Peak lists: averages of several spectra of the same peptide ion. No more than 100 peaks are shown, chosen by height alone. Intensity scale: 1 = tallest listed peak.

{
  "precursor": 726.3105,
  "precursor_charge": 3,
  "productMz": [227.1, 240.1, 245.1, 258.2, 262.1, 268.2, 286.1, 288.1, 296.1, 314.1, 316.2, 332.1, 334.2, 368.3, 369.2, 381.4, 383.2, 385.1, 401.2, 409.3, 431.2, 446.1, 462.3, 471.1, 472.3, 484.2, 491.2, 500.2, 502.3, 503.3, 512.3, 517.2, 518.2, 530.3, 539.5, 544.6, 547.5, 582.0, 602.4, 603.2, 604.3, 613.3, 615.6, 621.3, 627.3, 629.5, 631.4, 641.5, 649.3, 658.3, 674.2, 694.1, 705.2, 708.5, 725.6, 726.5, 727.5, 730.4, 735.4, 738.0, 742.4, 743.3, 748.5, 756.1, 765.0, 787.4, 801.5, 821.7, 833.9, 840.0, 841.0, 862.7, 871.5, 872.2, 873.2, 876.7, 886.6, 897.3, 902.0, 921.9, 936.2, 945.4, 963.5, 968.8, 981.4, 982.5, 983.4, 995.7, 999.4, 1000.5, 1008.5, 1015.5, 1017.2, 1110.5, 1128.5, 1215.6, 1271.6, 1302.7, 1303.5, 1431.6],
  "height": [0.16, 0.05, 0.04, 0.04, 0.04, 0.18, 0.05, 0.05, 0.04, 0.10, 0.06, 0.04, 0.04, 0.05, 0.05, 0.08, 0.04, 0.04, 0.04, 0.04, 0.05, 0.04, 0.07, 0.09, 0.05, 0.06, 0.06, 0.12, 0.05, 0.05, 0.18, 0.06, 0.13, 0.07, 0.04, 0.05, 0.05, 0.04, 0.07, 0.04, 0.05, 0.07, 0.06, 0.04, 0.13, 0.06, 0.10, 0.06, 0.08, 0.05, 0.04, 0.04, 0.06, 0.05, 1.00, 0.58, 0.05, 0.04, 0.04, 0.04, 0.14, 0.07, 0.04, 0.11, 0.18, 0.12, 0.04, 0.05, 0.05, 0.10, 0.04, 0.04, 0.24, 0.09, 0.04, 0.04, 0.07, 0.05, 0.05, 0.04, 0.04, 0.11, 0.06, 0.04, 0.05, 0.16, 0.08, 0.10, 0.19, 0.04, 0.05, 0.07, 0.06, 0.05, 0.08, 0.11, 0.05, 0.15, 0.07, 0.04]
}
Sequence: EGFDSLPESSEQEDDML(+6)DK 99%
Molecular formula: C83[13C]6H135N21O40S | Calculated monoisotopic mass: 2175.9097 Da | Residues the ladder does not order: E1-F3, D4-S5, D18-K19
Matched peaks: 245.1 y2-17 | 262.1 y2 | 316.2 b3-18 | 334.2 b3 | 381.4 y3 | 431.2 b4-18 | 512.3 y4 | 518.2 b5-18 | 621.3 a6 | 627.3 y5 | 649.3 b6 | 742.4 y6 | 743.3 y6 isotope | 765.0 y13(2+) | 821.7 y14(2+) | 871.5 y7 | 999.4 y8 | 1000.5 y8 isotope | 1128.5 y9 | 1215.6 y10 | 1302.7 y11 | 1303.5 y11 isotope | 1431.6 y12

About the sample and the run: Origin (species): Escherichia coli. Frag. method: HCD. MS2 resolution: low (0.5 m/z tolerance).